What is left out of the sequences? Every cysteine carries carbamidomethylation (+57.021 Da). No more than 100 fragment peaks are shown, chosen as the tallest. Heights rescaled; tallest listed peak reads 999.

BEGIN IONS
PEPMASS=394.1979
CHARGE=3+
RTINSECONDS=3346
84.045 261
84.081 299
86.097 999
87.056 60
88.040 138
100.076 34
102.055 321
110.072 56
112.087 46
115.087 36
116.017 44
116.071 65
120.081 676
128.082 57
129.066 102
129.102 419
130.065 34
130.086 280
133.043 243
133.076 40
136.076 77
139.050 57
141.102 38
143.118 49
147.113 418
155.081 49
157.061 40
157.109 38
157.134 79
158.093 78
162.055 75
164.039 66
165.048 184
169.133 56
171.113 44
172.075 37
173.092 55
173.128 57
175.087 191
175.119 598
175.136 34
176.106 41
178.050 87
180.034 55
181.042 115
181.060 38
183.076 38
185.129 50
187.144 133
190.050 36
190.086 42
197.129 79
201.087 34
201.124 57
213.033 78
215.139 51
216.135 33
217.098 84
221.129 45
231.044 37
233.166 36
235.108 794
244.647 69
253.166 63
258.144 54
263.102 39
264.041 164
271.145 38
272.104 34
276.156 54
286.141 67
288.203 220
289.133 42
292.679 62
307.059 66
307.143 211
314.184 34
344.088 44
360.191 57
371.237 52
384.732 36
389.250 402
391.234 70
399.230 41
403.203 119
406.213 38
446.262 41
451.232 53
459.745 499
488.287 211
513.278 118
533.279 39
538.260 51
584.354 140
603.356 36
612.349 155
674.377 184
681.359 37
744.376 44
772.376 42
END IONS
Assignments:
| m/z | ion |
|---|---|
| 147.113 | y1 +K |
| 307.143 | y2 +C |
| 406.213 | y3 +V |
| 403.203 | y6²⁺ +REN |
| 459.745 | y7²⁺ +L |
| 533.279 | y8²⁺ +F |
| 263.102 | b2 +DF |
| 129.102 | y1-H2O |
| 130.086 | y1-NH3 |
| 289.133 | y2-H2O |
| 451.232 | y7-NH3²⁺ |
| 88.040 | a1 |
| 235.108 | a2 |
| 513.278 | internal LREN |
| 84.045 | immonium E-H2O |
| 84.081 | immonium K-NH3 |
| 86.097 | immonium L/I |
| 87.056 | immonium N |
| 102.055 | immonium E |
| 112.087 | immonium R-NH3 |
| 120.081 | immonium F |
| 133.043 | immonium C(cam) |
Assignment: DFLRENVCK
Certainty: confident
Mods: only the fixed ones | Elemental formula: C50H81N15O16S | Intensity explained: 50% | Bond coverage: 6 of 8 | From protein: Saposin B-type domain-containing protein (spp-10, Q18276) | Protein's organism: Caenorhabditis elegans | Order not fixed by the main ion series: R4-N6

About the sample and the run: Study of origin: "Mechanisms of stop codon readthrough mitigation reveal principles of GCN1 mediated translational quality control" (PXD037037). Species listed for the study: Caenorhabditis elegans and Homo sapiens. Proteins were proteolysed with trypsin. Mass spectrometer Q Exactive HF, fragmentation HCD.